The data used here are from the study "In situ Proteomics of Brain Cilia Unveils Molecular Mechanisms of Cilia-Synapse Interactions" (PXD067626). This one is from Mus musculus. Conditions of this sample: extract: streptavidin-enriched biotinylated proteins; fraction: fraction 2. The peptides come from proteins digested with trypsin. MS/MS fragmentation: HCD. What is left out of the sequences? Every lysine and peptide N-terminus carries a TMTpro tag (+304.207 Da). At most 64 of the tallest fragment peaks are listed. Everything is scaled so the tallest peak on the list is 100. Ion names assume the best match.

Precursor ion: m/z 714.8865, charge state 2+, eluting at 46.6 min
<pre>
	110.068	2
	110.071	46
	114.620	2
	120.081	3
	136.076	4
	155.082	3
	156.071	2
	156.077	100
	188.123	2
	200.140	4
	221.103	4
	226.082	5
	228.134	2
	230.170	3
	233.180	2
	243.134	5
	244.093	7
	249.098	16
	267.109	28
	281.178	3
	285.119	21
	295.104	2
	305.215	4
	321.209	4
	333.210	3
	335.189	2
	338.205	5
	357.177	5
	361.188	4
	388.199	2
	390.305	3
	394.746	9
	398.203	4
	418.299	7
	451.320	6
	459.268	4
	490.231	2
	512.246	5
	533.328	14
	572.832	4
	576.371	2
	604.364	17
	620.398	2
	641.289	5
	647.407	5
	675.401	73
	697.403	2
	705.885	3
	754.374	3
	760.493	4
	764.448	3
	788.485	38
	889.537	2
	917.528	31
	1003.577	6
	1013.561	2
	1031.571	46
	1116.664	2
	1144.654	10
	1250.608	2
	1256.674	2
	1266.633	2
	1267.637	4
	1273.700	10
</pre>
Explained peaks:
| m/z | ion |
|---|---|
| 156.08 | y1 +H |
| 285.12 | y2 +E |
| 398.20 | y3 +I |
| 512.25 | y4 +N |
| 641.29 | y5 +E |
| 754.37 | y6 +I |
| 418.30 | b1 +L |
| 533.33 | b2 +D |
| 604.36 | b3 +A |
| 675.40 | b4 +A |
| 788.49 | b5 +I |
| 917.53 | b6 +E |
| 1031.57 | b7 +N |
| 1144.65 | b8 +I |
| 1273.70 | b9 +E |
| 267.11 | y2-H2O |
| 1013.56 | b7-H2O |
| 1256.67 | b9-NH3 |
| 390.31 | a1 |
| 576.37 | a3 |
| 647.41 | a4 |
| 760.49 | a5 |
| 889.54 | a6 |
| 1003.58 | a7 |
| 1116.66 | a8 |
| 705.89 | precursor-H2O^2+ |
| 200.14 | NI-CO internal |
| 226.08 | EN-H2O internal |
| 228.13 | NI internal |
| 243.13 | IE internal |
| 244.09 | EN internal |
| 357.18 | IEN internal |
| 110.07 | immonium H |
| 305.22 | cleaved tag |
Plausible peptides:
#1 LDAAIENIEH | 99%
Molecular formula: C56[13C]7H102N14[15N]2O21
Precursor error: +0.2 ppm
Explained intensity: 83%
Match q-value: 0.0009
Protein match: Leucine-rich PPR motif-containing protein, mitochondrial (Lrpprc, Q6PB66)
Location: 1191-1200
Protein's organism: Mus musculus
Order taken from the database: none